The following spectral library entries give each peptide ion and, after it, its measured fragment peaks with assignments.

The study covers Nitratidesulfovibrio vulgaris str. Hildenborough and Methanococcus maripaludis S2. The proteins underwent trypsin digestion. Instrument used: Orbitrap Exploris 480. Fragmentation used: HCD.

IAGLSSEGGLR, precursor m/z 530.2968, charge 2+
101.072,2|102.055,6 Imm-E|
104.054,2|110.072,6|
120.081,9|127.088,2|
129.103,20|130.088,3|
136.076,6|143.082,7|
143.118,9 internal GL-CO|147.113,5|
155.082,4|157.134,32 a2|
158.095,3 y1-NH3|171.114,5 internal GL|
173.130,2 internal LS-CO|175.120,17 y1|
183.151,3|185.095,3|
185.129,30 b2|185.166,5|
187.146,2|191.085,7|
197.129,3|201.125,3 internal LS|
213.088,8|213.163,2|
214.157,2 a3|215.141,2|
219.082,3|240.137,2 internal GLS-H2O|
242.151,37 b3|245.131,2|
251.152,2|258.148,2 internal GLS|
259.096,2|272.175,2|
286.147,2|288.205,2 y2|
302.152,3|303.180,3|
311.174,4|326.174,3|
327.241,12 a4|329.185,3 internal AGLS|
355.237,2 b4|385.220,2 y4-NH3|
392.701,4|399.237,3|
402.247,13 y4|409.233,15|
421.213,4|421.767,20|
429.232,3 y9-H2O^2+|473.760,2|
475.229,2|486.267,2|
521.290,4 prec-H2O^2+|521.776,2|
540.273,8|546.264,3|
585.809,4|587.354,3|
588.360,4|592.281,2|
601.286,2|614.291,2|
615.308,4|618.323,26 y6|
622.793,3|625.266,3|
633.301,8|642.354,6|
650.827,2|687.325,9|
691.884,2|694.347,2|
704.342,2|705.356,93 y7|
716.354,2|734.347,8|
738.348,2|744.361,3|
745.375,2|766.354,2|
784.393,6|817.422,3|
818.439,13 y8|819.454,3|
830.393,2|841.418,17|
847.418,9|848.407,6|
857.460,3|858.440,2 y9-NH3|
875.462,100 y9|928.487,2 y10-H2O|
946.499,57 y10|962.462,4
Assignment confidence: 99%

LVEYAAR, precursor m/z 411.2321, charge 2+
110.072,1|129.103,3|
136.076,1 Imm-Y|158.092,2 y1-NH3|
175.120,8 y1|185.166,54 a2|
201.124,2|213.161,13 b2|
229.130,3 y2-NH3|246.157,2 y2|
247.108,2|265.120,2 internal EY-CO|
275.103,1 internal EY-H2O|293.114,2 internal EY|
300.168,3 y3-NH3|317.194,7 y3|
342.204,1 b3|346.143,2 internal EYA-H2O|
364.151,2 internal EYA|463.233,2 y4-NH3|
480.258,27 y4|591.291,9 y5-H2O|
592.286,4|609.301,100 y5|
708.370,22 y6
Assignment confidence: 99%

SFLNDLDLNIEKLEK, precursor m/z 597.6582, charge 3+
102.056,1 Imm-E|103.839,1|
120.081,15 Imm-F|129.103,6 y1-H2O|
130.086,4 y1-NH3|132.762,1|
141.531,1|147.113,7 y1|
162.092,5|183.114,3|
200.140,2 internal LN-CO|201.124,4 internal DL-CO|
202.084,2 internal ND-CO|207.113,100 a2|
207.149,1|211.109,2|
215.141,1|228.135,8 internal LN|
229.118,2 internal DL|230.078,9 internal ND|
233.166,4 internal FL-CO|235.108,32 b2|
240.134,1|258.146,4 y2-H2O|
261.160,2 internal FL|276.157,3 y2|
326.136,2|343.161,20 internal LND|
344.150,4|348.193,4 b3|
389.242,6 y3|411.227,3|
437.256,2 y7^2+|439.222,1|
440.174,1|441.167,2|
456.249,2 internal LNDL|458.184,6|
459.195,2|493.801,2 y8^2+|
500.260,1|517.337,6 y4|
526.256,1|551.312,5 y9^2+|
554.245,3|559.993,1|
571.274,5|607.856,8 y10^2+|
618.010,1|629.379,1|
646.377,10 y5|665.373,9 y11^2+|
666.361,2|670.861,2|
682.403,2|688.722,1|
705.363,2|713.385,2 y12-H2O^2+|
713.874,7 y12-NH3^2+|722.390,26 y12^2+|
727.394,1|728.375,3|
748.377,1|759.464,8 y6|
769.928,2 y13-H2O^2+|770.424,6 y13-NH3^2+|
778.933,23 y13^2+|798.401,2|
856.477,2 y7-NH3|873.507,17 y7|
955.521,2|986.587,11 y8|
988.589,1|1083.624,1|
1084.599,3 y9-NH3|1101.616,18 y9|
1214.702,4 y10|1281.711,2|
1297.693,2|1329.729,6 y11|
1411.771,1|1443.797,1
Assignment confidence: 99%

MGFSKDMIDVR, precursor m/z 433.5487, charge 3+
104.053,79 Imm-M|106.049,1|
116.053,2|120.081,21 Imm-F|
129.103,30|157.134,1|
158.093,2 y1-NH3|159.077,1|
161.075,5 a2|171.078,1|
175.120,11 y1|177.103,19 internal GF-CO|
189.070,8 b2|198.124,4 internal SK-H2O|
205.098,9 internal GF|207.114,1 internal FS-CO|
215.106,1 internal DV|215.141,1|
216.135,15 internal SK|219.080,1 internal DM-CO|
235.108,1 internal FS|244.132,1 internal KD|
247.077,1 internal DM|257.162,2 y2-NH3|
274.189,100 y2|292.131,3 internal GFS|
309.650,1|313.151,2 internal SKD-H2O|
331.164,4 internal SKD|336.139,1 b3|
351.166,1|361.173,2|
372.191,2 y3-NH3|389.216,23 y3|
402.218,2|417.547,5|
417.712,1|420.230,2|
430.223,2 y7-NH3^2+|438.736,10 y7^2+|
462.203,1 internal SKDM|473.244,2 y8-H2O^2+|
475.185,1 internal DMID|478.227,2|
482.253,17 y8^2+|493.278,1|
499.304,2|502.300,14 y4|
517.240,3|535.250,7|
546.783,1 y9-H2O^2+|555.788,8 y9^2+|
558.269,1|566.786,2|
570.332,2|575.290,5 y10-H2O^2+|
584.298,38 y10^2+|589.288,1|
589.793,1|590.293,4|
593.332,3|594.332,3|
603.284,4|609.273,2|
611.309,1|633.341,22 y5|
648.284,3 b6-H2O|666.297,8 b6|
683.418,2|690.315,4|
721.330,1|748.370,55 y6|
751.383,1|779.372,2|
781.321,1|797.340,5 b7|
798.328,1|837.384,2|
876.465,11 y7|894.408,12|
896.399,1|963.498,18 y8
Assignment confidence: 99%

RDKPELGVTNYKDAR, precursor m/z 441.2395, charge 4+
102.055,1 Imm-E|104.053,20|
110.071,2|115.087,2|
129.103,87|136.076,22 Imm-Y|
143.119,4|147.114,2|
157.096,2|158.093,2 y1-NH3|
171.113,3|175.120,11 y1|
195.112,2|212.141,1|
215.121,2|215.140,2|
216.098,2|227.102,2|
240.135,1|243.118,2|
245.143,2 y4^2+|246.157,24 y2|
249.146,2 b4^2+|260.144,10|
272.136,4 b2|286.141,3|
289.163,2|299.669,3|
304.661,2 b5-H2O^2+|313.666,2 b5^2+|
326.677,3 y5^2+|356.214,7|
361.184,17 y3|367.186,7|
370.210,3 b6^2+|375.700,37|
379.212,4|383.208,2 b3-NH3|
384.724,2|389.186,6|
394.706,2|398.721,3 b7^2+|
400.233,9 b3|408.704,1|
423.707,2|424.713,2|
425.257,2|432.209,4|
432.708,9|433.720,2|
434.256,5|436.735,3 prec-H2O^4+|
436.984,6 prec-NH3^4+|439.244,2|
448.255,6 b8^2+|449.244,1|
454.906,2 y12^3+|466.241,2|
474.285,2|476.230,1|
482.321,2|484.778,2|
489.281,11 y4|489.775,4 b9-H2O^2+|
493.254,23|498.779,3 b9^2+|
506.266,3 b13^3+|509.248,2|
510.251,2|511.262,4|
512.266,11 y9^2+|547.292,4 b10-NH3^2+|
555.802,4 b10^2+|568.809,6 y10^2+|
604.288,6|605.279,5|
607.314,2|613.298,1|
622.297,100|626.327,5 b5|
633.321,2|637.333,2 b11^2+|
638.323,3|639.320,5|
646.329,1|647.324,3|
652.343,7 y5|653.336,1|
698.375,4|712.366,3|
718.362,2|733.364,2|
750.392,30|760.372,2|
761.364,3|766.385,4 y6|
768.370,3|778.384,2|
867.434,5 y7|1023.517,1 y9
Assignment confidence: 99%

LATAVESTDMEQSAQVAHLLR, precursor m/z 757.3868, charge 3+
101.072,8 Imm-Q|102.055,9 Imm-E|
104.053,9 Imm-M|120.081,5|
129.103,12|136.076,5|
143.119,9 internal AV-CO|145.098,22 internal AT-CO|
155.083,7 internal AT-H2O|157.134,45 a2|
171.114,7 internal AV|173.093,40 internal AT|
175.120,25 y1|185.129,58 b2|
201.125,9 internal VE-CO|226.120,18 internal ATA-H2O|
229.119,14 internal VE|233.166,6|
242.152,10|244.130,5 internal ATA|
268.166,32 b3-H2O|272.161,16 internal TAV|
286.177,38 b3|288.204,19 y2|
304.115,8 internal STD|311.211,12|
313.189,7|315.204,8|
329.221,8 a4|339.204,49 b4-H2O|
343.200,15 internal ATAV|355.237,6|
357.215,26 b4|390.233,9|
401.208,7 internal TAVE|401.290,31 y3|
410.277,7|415.144,11|
428.290,12 a5|433.159,8 internal ESTD|
435.153,5 internal STDM|438.274,12 b5-H2O|
456.285,13 b5|483.329,10|
488.205,6|497.798,6 y9^2+|
538.349,47 y4|546.190,8|
553.309,6 y10-NH3^2+|561.827,8 y10^2+|
564.198,11|567.318,6 b6-H2O|
586.358,27|596.416,16|
609.387,66 y5|626.349,13 y11^2+|
673.293,6|691.870,23 y12^2+|
693.247,6|701.388,13|
708.455,38 y6|709.491,27|
713.694,6|749.382,22 y13^2+|
791.402,8|799.905,30 y14^2+|
832.438,9|834.419,7 y15-H2O^2+|
834.916,9 y15-NH3^2+|836.515,43 y7|
843.421,74 y15^2+|870.427,8 b9-H2O|
889.449,65|898.940,28 y16-H2O^2+|
899.438,37 y16-NH3^2+|907.565,40|
907.944,100 y16^2+|908.432,75|
939.469,7|948.469,7 y17-H2O^2+|
957.477,56 y17^2+|968.586,5|
984.495,5|988.518,9|
992.997,23 y18^2+|994.583,77 y9|
1005.507,6|1035.021,5|
1043.525,25 y19^2+|1079.039,9 y20^2+|
1079.537,13 y20^2+ isotope|1097.631,9|
1102.568,6|1105.626,7 y10-NH3|
1122.644,53 y10|1168.670,6|
1251.685,36 y11|1282.703,6|
1382.731,14 y12|1497.752,9 y13
Assignment confidence: 99%